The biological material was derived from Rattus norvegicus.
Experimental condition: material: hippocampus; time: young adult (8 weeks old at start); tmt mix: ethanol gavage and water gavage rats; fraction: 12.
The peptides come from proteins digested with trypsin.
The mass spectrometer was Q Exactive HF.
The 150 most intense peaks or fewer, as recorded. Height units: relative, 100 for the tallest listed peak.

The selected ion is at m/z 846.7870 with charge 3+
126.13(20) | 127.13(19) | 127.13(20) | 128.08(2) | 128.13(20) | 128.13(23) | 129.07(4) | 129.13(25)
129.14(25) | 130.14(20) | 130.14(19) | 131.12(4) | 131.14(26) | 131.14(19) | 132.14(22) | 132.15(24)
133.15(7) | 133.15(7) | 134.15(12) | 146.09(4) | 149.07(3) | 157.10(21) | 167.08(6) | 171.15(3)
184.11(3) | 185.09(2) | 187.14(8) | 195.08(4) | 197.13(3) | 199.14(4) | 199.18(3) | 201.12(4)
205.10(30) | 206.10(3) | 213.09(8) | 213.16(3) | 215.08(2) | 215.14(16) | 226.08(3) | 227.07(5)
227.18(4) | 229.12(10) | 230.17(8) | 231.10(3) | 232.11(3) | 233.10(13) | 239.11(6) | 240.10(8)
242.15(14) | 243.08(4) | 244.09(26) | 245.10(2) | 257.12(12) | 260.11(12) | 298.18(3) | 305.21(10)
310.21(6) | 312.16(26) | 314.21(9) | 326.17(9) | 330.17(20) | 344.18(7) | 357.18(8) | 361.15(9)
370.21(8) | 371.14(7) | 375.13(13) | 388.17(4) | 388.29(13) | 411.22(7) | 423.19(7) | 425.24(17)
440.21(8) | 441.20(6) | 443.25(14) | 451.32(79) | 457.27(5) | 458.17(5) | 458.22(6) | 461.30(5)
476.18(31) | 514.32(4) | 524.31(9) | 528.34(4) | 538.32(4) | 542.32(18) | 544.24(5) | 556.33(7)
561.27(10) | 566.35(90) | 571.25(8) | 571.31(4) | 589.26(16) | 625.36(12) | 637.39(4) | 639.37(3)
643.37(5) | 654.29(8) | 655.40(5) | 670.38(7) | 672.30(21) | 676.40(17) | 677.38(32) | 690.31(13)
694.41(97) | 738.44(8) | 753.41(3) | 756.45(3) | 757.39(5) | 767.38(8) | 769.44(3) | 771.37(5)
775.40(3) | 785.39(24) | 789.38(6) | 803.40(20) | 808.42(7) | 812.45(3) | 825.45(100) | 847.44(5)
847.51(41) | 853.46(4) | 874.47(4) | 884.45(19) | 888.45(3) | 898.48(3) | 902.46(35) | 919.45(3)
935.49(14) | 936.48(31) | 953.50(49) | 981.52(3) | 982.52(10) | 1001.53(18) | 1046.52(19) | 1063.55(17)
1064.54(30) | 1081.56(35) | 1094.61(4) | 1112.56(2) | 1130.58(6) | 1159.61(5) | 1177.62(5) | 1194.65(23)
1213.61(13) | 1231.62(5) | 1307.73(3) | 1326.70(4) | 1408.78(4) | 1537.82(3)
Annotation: 451.32: y_1 +K(tmtpro), 566.35: y_2 +D, 694.41: y_3 +Q, 825.45: y_4 +M, 953.50: y_5 +Q, 1081.56: y_6 +Q, 1194.65: y_7 +L, 1307.73: y_8 +L, 1408.78: y_9 +T, 1537.82: y_10 +E, 233.10: b_2 +TM, 361.15: b_3 +Q, 476.18: b_4 +D, 589.26: b_5 +I, 690.31: b_6 +T, 803.40: b_7 +L, 902.46: b_8 +V, 1001.53: b_9 +V, 1130.58: b_10 +E, 1231.62: b_11 +T, 676.40: y_3-H2O, 677.38: y_3-NH3, 808.42: y_4-NH3, 935.49: y_5-H2O, 936.48: y_5-NH3, 1063.55: y_6-H2O, 1064.54: y_6-NH3, 1177.62: y_7-NH3, 215.08: b_2-H2O, 458.17: b_4-H2O, 571.25: b_5-H2O, 672.30: b_6-H2O, 785.39: b_7-H2O, 884.45: b_8-H2O, 1112.56: b_10-H2O, 1213.61: b_11-H2O, 1326.70: b_12-H2O, 205.10: a_2, 561.27: a_5, 775.40: a_7, 874.47: a_8, 171.15: internal VV-CO, 187.14: internal IT-CO, 197.13: internal IT-H2O, 199.14: internal VV, 199.18: internal LL-CO, 201.12: internal DI-CO, 213.09: internal ET-H2O, 213.16: internal LV, 215.14: internal IT, 227.18: internal LL, 229.12: internal DI, 231.10: internal ET, 232.11: internal MQ-CO, 242.15: internal LQ, 244.09: internal QD, 257.12: internal QQ, 260.11: internal MQ, 312.16: internal DIT-H2O, 314.21: internal TLV, 326.17: internal ETL-H2O, 330.17: internal DIT, 344.18: internal ETL, 357.18: internal QDI, 370.21: internal LQQ, 375.13: internal MQD, 388.17: internal QQM, 443.25: internal DITL, 457.27: internal ETLL, 458.22: internal QDIT, 305.21: tag ion, 126.13: reporter, 127.13: reporter, 127.13: reporter, 128.13: reporter, 128.13: reporter, 129.13: reporter, 129.14: reporter, 130.14: reporter, 130.14: reporter, 131.14: reporter, 131.14: reporter, 132.14: reporter, 132.15: reporter, 133.15: reporter, 133.15: reporter, 134.15: reporter, 206.10: a_2 M+1, 245.10: internal QD M+1
Candidate sequences:
  TMQDITLVVETLLQQMQDK(tmtpro) - 99%
Mods: a TMTpro tag on K19
Calculated monoisotopic mass: 2537.3406 Da
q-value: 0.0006
Protein: Heat shock factor-binding protein 1 (Hsbp1, Q8K3X8)
Protein positions: 8-26